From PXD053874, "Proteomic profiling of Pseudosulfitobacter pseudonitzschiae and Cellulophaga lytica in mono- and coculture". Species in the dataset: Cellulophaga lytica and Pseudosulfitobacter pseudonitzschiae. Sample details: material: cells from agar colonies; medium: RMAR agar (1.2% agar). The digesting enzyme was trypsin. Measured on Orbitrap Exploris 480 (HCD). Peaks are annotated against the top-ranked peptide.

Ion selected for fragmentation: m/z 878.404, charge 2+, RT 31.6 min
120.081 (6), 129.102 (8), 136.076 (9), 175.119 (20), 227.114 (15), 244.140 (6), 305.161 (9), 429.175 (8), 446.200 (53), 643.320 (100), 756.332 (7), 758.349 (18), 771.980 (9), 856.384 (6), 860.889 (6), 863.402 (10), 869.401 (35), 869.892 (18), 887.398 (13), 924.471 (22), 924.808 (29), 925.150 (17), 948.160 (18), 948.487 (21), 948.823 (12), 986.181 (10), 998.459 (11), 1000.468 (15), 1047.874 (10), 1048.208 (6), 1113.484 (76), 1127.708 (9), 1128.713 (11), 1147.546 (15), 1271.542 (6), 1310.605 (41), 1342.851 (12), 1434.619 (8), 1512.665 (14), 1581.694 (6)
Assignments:
175.119 → y1+ +R
643.320 → y5+
758.349 → y6+ +D
887.398 → y7+ +E
1000.468 → y8+ +L
1147.546 → y9+ +F
1310.605 → y10+ +Y
1512.665 → y12+ +SD
244.140 → b2+ +SR
446.200 → b4+ +SD
756.332 → b6+ +YF
998.459 → b8+ +LE
1113.484 → b9+ +D
1434.619 → b12+ +GTY
1581.694 → b13+ +F
305.161 → y2-NH3+
227.114 → b2-NH3+
429.175 → b4-NH3+
869.892 → precursor-NH3++
120.081 → immonium F
136.076 → immonium Y
Putative peptide: SRSDYFLEDGTYFR
Match confidence: 0.99
Monoisotopic mass: 1754.7900 Da
Share of listed intensity explained: 65%
Backbone bonds with an ion: 9 of 13
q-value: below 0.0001
Protein: TonB-dependent receptor plug (Celly_2491, F0RI27)
Precursor neutral mass: 1754.793 Da
Stretches of unproven order: S1-R2, S3-D4, G10-Y12